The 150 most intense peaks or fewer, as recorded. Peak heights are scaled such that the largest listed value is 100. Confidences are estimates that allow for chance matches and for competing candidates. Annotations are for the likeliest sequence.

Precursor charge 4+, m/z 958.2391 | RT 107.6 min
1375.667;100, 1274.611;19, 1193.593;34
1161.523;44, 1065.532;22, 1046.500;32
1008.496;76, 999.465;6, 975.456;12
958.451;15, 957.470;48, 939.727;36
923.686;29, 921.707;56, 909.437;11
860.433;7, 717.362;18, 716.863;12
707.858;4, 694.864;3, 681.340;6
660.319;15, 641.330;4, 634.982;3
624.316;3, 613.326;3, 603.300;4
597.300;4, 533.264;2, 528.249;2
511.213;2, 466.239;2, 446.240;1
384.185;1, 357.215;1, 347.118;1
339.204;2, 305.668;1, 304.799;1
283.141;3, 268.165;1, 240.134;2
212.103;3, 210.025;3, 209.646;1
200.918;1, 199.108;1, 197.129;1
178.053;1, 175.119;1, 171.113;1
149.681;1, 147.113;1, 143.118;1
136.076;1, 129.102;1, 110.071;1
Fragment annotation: {"175.119": "y(1) +R", "466.239": "y(3) +YQ", "603.300": "y(4) +H", "660.319": "y(5) +G", "860.433": "y(7) +TV", "975.456": "y(8) +D", "1046.500": "y(9) +A", "1161.523": "y(10) +D", "1274.611": "y(11) +L", "1375.667": "y(12) +T", "909.437": "y(17)^2", "1008.496": "y(19)^2 +PT", "171.113": "b(2) +AV", "268.165": "b(3) +P", "143.118": "a(2)", "197.129": "internal-VP", "199.108": "internal-PT", "212.103": "internal-PN", "240.134": "internal-PAA", "283.141": "internal-PNA", "339.204": "internal-PAAV", "384.185": "internal-PNAT", "110.071": "imm(H)", "136.076": "imm(Y)"}
Putative peptide: AVPNATATTISHAQPAAVLPTGTGNITLDADTVGHYQR (confidence 90%)
Theoretical neutral mass: 3828.9395 Da
Precursor mass error: -3.2 ppm
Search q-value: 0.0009
Protein: SAM domain-containing protein (CHLRE_10g419950v5, A0A2K3D937)
Observed mass: 3828.927 Da
Order not fixed by the main ion series: A1-V2, N4-L19, P20-T21, G22-I26, T32-V33, Y36-Q37

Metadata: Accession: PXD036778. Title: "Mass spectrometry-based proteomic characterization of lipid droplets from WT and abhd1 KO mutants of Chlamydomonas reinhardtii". Biological source: Chlamydomonas reinhardtii. Experimental condition: material: isolated lipid droplets; treatment: nitrogen starvation; genotype: wild type. Digestion enzyme: trypsin. Source instrument: Q Exactive HF.